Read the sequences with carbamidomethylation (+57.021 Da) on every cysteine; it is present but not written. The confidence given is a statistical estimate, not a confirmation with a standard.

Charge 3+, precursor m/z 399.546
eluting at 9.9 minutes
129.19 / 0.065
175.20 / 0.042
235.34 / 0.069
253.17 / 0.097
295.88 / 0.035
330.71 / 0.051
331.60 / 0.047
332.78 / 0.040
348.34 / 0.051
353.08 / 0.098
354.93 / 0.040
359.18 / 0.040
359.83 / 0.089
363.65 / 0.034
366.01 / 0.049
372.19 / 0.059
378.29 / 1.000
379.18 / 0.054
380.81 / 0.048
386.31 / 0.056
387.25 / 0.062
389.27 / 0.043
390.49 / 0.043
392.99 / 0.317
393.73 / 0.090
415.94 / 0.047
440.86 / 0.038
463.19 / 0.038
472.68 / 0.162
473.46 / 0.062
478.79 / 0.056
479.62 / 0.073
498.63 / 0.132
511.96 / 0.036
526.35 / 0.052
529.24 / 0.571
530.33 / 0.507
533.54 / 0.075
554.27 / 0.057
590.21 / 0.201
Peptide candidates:
  HDLIKGM(+15.99)NPR (confidence 99%)
Formula: C50H85N17O15S; Monoisotopic mass: 1195.6132 Da; Backbone bonds with an ion: 5 of 9; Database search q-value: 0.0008; Protein's organism: Trichococcus patagoniensis; Measured neutral mass: 1195.616 Da; Residues whose order the peaks leave open: H1-D2, G6-M7, N8-P9
What each peak is:
175.20	y1
386.31	y3
590.21	y5
359.83	y6++
472.68	y8++
253.17	b2
511.96	b9++
393.73	p-H2O+++

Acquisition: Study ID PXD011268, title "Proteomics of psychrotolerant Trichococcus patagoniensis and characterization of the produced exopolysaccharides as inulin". Sampled organism(s): Trichococcus patagoniensis. Sample details: strain: DSM 18806T; material: cells; treatment: growth at 0 °C; extract: French press lysate, in-gel tryptic digest; fraction: gel slice a. Protease for the digest: trypsin. Peptides were fragmented with CID and the spectra were recorded on LTQ Orbitrap. Fragment tolerance: 0.5 m/z.